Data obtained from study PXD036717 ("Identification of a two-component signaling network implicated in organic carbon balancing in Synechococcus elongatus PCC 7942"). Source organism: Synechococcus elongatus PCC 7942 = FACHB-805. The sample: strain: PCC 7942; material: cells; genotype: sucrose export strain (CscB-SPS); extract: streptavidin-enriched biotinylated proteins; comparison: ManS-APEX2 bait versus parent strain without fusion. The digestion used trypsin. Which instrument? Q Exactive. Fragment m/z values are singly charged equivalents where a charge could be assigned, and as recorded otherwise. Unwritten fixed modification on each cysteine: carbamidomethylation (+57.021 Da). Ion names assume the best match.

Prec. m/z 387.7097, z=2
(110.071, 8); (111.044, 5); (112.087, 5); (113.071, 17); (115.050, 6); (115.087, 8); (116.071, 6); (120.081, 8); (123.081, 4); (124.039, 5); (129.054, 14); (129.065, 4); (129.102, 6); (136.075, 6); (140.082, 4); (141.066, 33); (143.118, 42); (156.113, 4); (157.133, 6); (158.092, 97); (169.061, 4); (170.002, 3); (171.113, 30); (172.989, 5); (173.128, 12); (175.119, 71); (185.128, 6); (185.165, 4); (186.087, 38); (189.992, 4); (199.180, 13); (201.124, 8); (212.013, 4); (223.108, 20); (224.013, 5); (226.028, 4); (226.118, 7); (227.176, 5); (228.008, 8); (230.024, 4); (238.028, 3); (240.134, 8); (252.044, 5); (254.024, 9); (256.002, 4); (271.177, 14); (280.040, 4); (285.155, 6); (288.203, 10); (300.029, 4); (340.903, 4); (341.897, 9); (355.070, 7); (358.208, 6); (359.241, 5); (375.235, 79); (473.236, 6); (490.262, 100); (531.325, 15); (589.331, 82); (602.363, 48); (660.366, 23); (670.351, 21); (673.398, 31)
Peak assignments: y(1) = 175.119; y(2) = 288.203; y(3) = 375.235; y(4) = 490.262; y(5) = 589.331; y(6) = 660.366; b(2) = 186.087; b(3) = 285.155; y(2)-NH3 = 271.177; y(3)-NH3 = 358.208; y(4)-NH3 = 473.236; b(2)-NH3 = 169.061; a(2) = 158.092; internal-AV-CO = 143.118; internal-AV = 171.113; internal-SL-CO = 173.128; internal-SL = 201.124; R-NH3 immonium = 112.087
Peptide: NAVDSLR (confidence 99%)
Monoisotopic mass: 773.4032 Da | Protein: Allophycocyanin, beta subunit (apcF, O50209) | Precursor neutral mass: 773.405 Da